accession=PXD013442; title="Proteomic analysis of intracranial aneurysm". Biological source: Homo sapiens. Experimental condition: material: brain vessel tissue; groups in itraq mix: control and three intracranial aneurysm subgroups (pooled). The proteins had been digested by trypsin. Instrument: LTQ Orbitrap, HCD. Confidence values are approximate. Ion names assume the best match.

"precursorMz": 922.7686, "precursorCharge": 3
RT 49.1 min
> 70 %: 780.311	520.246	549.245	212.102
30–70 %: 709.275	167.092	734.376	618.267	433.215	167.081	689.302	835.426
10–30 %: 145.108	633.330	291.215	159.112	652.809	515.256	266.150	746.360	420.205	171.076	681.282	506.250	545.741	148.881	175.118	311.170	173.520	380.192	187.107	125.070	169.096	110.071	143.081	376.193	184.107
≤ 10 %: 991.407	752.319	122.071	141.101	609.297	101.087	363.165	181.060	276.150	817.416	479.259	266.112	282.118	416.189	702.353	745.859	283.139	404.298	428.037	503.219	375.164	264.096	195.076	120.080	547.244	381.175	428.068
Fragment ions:
- 780.311: b6+
- 520.246: y6+
- 549.245: b4+
- 212.102: internal PN
- 709.275: b5+
- 734.376: y8+
- 433.215: y5+
- 835.426: y9+
- 145.108: whole tag
- 633.330: y7+
- 159.112: internal VS-CO
- 652.809: y13++
- 515.256: y10++
- 420.205: b3+
- 681.282: a5+
- 506.250: y10-H2O++
- 175.118: y1+
- 311.170: internal PNV
- 187.107: internal VS
- 169.096: internal AP
- 110.071: immonium H
- 376.193: y4+
- 184.107: internal PN-CO
- 991.407: b8+
- 752.319: a6+
- 141.101: internal AP-CO
- 609.297: y12++
- 276.150: b1+
- 817.416: y9-H2O+
- 282.118: internal SH(+57.02)
- 416.189: y5-NH3+
- 702.353: y14++
- 745.859: y15++
- 283.139: internal APN
- 503.219: y6-NH3+
Interpretation: (+144.10)-MSGEC(+57.02)APNVSVSVSTSH(+57.02)TTISGGGSR
Confidence in the match: 90%
Calculated mass: 2765.2830 Da; Precursor mass error: +0.3 ppm; Matched intensity: 67%; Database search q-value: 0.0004; Protein: Keratin, type II cytoskeletal 1 (KRT1, P04264); Protein positions: 493-518; Measured neutral mass: 2765.284 Da